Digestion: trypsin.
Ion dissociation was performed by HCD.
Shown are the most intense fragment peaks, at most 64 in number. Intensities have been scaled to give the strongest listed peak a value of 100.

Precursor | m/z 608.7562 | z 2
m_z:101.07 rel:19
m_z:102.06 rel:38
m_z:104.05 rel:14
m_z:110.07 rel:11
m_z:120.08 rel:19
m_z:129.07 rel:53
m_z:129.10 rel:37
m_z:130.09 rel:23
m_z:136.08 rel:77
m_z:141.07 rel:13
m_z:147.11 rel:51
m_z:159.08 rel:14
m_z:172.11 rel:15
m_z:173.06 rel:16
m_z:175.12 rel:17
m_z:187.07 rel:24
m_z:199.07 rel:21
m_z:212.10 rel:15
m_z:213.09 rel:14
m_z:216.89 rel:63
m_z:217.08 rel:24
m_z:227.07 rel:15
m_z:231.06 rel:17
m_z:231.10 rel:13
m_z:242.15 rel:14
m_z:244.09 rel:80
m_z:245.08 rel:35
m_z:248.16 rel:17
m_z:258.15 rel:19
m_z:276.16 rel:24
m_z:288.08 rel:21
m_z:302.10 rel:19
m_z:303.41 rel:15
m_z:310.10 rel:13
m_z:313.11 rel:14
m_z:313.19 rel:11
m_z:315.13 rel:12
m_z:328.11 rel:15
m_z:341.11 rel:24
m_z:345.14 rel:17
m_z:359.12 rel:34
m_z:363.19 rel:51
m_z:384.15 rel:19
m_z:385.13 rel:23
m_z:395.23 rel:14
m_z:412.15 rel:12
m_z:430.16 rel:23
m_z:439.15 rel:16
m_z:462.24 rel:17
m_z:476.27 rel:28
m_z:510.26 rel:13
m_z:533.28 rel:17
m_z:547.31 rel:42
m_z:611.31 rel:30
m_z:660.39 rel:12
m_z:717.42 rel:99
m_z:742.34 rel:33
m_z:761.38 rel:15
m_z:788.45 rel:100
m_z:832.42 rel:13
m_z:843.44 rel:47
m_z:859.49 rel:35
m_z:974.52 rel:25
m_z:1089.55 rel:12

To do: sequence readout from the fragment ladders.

The precursor at m/z 608.7562, charge 2+, has a neutral mass of 1215.498 Da.

Take water plus a proton (19.018) as the start and read the y series from the C-terminus:
y1 147.11: +128.09 = K
y2 248.16: +101.05 = T
y3 395.23: +147.07 = F
y4 510.26: +115.03 = D
y5 611.31: +101.05 = T
y6 742.34: +131.03 = M
Spacing between the final y ion and MH+: 474.17 = residues not identified by this step

These singly charged ions give only part of the sequence: <gap 474.17>MTDFTK.

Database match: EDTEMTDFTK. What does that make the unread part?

Gap 474.17 -> EDTE (474.160)
Peptide mass: 1215.497 Da (calculated).

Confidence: confident
Fragment assignments:
y1	147.11
a1	102.06
y1-18	129.10
b2	245.08
y6	742.34
y5	611.31
a2	217.08
y1-17	130.09
Imm-F	120.08
y2	248.16
b2-18	227.07
b3-18	328.11
y3	395.23
Imm-M	104.05
y4	510.26